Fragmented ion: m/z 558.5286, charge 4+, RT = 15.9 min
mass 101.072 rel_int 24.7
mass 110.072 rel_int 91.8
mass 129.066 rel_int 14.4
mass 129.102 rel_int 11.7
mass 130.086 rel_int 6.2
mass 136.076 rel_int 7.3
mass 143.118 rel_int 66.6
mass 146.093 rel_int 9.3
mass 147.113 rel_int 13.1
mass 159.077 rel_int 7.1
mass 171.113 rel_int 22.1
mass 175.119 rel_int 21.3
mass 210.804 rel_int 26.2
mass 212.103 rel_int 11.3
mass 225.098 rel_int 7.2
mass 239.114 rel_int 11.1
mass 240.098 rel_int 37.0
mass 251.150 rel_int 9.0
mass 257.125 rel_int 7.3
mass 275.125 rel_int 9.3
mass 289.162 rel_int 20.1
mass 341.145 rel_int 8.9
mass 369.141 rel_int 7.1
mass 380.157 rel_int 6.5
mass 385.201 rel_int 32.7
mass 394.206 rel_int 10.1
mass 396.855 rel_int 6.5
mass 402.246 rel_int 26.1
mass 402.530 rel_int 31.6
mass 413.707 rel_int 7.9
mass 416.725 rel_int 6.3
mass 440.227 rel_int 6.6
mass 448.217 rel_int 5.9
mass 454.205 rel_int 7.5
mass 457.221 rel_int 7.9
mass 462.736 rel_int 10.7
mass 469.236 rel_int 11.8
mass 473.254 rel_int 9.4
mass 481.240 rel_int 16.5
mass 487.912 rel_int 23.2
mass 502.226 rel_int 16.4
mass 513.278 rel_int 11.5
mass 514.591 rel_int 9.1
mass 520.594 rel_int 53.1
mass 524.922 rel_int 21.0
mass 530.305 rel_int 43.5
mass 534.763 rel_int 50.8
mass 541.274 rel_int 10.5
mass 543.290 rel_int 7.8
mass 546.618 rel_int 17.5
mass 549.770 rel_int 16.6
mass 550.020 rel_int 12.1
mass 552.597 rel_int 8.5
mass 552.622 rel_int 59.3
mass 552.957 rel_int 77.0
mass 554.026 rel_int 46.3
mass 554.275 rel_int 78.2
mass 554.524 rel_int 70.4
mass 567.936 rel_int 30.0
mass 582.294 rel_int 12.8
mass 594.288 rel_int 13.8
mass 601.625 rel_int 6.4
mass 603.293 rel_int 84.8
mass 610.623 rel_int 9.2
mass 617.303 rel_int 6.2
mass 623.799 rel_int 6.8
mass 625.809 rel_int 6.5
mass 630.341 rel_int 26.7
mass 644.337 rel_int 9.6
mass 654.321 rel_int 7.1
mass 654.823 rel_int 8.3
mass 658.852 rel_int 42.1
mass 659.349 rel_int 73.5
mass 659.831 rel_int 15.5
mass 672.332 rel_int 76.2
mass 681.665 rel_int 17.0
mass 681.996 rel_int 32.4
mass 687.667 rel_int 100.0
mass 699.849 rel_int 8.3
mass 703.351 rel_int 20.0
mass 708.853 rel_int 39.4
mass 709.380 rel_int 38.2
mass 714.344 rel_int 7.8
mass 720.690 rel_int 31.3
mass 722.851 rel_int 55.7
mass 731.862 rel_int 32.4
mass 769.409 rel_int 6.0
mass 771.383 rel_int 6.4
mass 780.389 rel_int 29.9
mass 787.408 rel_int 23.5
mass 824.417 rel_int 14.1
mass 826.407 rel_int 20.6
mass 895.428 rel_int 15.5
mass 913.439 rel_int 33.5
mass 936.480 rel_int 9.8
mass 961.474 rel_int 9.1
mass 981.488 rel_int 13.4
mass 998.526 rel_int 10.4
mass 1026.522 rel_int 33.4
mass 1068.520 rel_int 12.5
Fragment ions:
- 175.119: y1
- 289.162: y2
- 402.246: y3
- 530.305: y4
- 659.349: y5
- 787.408: y6
- 394.206: y6^2
- 462.736: y7^2
- 981.488: y8
- 1068.520: y9
- 534.763: y9^2
- 603.293: y10^2
- 402.530: y10^3
- 659.831: y11^2
- 440.227: y11^3
- 703.351: y12^2
- 469.236: y12^3
- 731.862: y13^2
- 780.389: y14^2
- 520.594: y14^3
- 687.667: y18^3
- 720.690: y19^3
- 171.113: b2
- 543.290: b5
- 672.332: b6
- 826.407: b8
- 413.707: b8^2
- 913.439: b9
- 457.221: b9^2
- 1026.522: b10
- 582.294: b11^2
- 625.809: b12^2
- 654.321: b13^2
- 722.851: b14^2
- 524.922: b15^3
- 567.936: b16^3
- 610.623: b17^3
- 513.278: y4-NH3
- 594.288: y10-H2O^2
- 771.383: y14-H2O^2
- 895.428: b9-H2O
- 448.217: b9-H2O^2
- 617.303: b12-NH3^2
- 714.344: b14-NH3^2
- 143.118: a2
- 644.337: a6
- 998.526: a10
- 554.026: precursor-H2O^4
- 554.275: precursor-NH3^4
- 225.098: int(HS)
- 251.150: int(LH)
- 502.226: int(SREE)
- 101.072: immonium Q
- 110.072: immonium H
- 554.524: precursor-NH3^4 isotope
- 654.823: b13^2 isotope
Call: AVSREEPGSLHSGHQEQLNR (99%)
PTMs: none
Elemental formula: C91H147N33O33
Calculated mass: 2230.0839 Da
Precursor mass error: +0.6 ppm
Matched intensity: 67%
Cleavages seen: 17 of 19
From protein: Zinc finger protein with KRAB and SCAN domains 2 (ZKSCAN2, Q63HK3)
Location: 166-185
Species: Homo sapiens
Precursor neutral mass: 2230.085 Da
Residues the ladder does not order: S3-E5

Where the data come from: The origin of the sample is Homo sapiens. Experimental condition: strain: U2OS; material: cells; method: Q Exactive HF; fraction: F3. Digested with trypsin. Fragmentation used: HCD.